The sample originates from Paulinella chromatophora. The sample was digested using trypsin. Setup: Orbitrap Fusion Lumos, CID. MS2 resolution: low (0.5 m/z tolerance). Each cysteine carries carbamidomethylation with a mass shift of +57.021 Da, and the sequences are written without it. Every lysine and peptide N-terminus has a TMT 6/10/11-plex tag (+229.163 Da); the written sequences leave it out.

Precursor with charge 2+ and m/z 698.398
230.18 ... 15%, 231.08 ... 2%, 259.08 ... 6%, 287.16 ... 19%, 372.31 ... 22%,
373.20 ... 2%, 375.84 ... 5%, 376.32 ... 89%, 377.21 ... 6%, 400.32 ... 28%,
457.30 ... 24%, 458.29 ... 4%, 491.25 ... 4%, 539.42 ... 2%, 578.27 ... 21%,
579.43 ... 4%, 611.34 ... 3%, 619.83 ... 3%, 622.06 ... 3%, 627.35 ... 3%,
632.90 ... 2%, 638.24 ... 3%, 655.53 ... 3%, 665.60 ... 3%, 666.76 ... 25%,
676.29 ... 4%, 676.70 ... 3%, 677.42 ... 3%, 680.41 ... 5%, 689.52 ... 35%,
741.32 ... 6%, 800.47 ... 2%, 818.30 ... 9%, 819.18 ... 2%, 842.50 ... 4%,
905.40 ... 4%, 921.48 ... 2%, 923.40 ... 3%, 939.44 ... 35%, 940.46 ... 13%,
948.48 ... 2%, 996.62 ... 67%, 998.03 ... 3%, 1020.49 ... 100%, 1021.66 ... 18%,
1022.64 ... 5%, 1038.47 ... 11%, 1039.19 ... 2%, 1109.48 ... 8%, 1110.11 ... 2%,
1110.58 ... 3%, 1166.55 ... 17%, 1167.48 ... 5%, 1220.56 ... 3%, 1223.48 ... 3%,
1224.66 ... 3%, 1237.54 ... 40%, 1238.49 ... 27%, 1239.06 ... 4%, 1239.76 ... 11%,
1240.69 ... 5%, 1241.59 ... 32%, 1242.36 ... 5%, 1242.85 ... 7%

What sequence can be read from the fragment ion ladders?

The precursor, m/z 698.398 with charge state 2+, has neutral mass 1394.781 Da.

y-ion ladder, read starting at the C-terminus, from H2O plus a proton (19.018):
y1 376.32: +357.30 = K(+229.16)
y2 491.25: +114.93 = D
y3 578.27: +87.02 = S
y4 741.32: +163.05 = Y
y5 842.50: +101.18 = T
y6 939.44: +96.94 = P
y7 996.62: +57.18 = G
y8 1109.48: +112.86 = L/I
Interval from the last y ion to the full peptide (MH+): 286.31 = G with the terminal +229.16

Beginning at a proton (1.007), read the b ions from the N-terminus:
b1 287.16: +286.15 = G with the terminal +229.16
b2 400.32: +113.16 = L/I
b3 457.30: +56.98 = G
b5 655.53: +198.23 = a gap that fits P + T, or V + V (order open)
b6 818.30: +162.77 = Y
b7 905.40: +87.10 = S
b8 1020.49: +115.09 = D
Spacing between the final b ion and MH+ minus water: 357.29 = K(+229.16)

Record: peptide GIGPTYSDK, matched; mass 1394.781 Da, calculated. The mass differences alone cannot distinguish L from I.

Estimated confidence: high
Ions assigned: a1 at 259.08, b1 at 287.16, a2 at 372.31, y1 at 376.32, y1 iso1 at 377.21, b2 at 400.32, b3 at 457.30, b3 iso1 at 458.29, y2 at 491.25, y3 at 578.27, y3 iso1 at 579.43, a5 at 627.35, b5 at 655.53, precursor-H2O++ at 689.52, y4 at 741.32, b6-H2O at 800.47, b6 at 818.30, b6 iso1 at 819.18, y5 at 842.50, b7 at 905.40, y6-H2O at 921.48, y6 at 939.44, y6 iso1 at 940.46, y7 at 996.62, b8 at 1020.49, b8 iso1 at 1021.66, y8 at 1109.48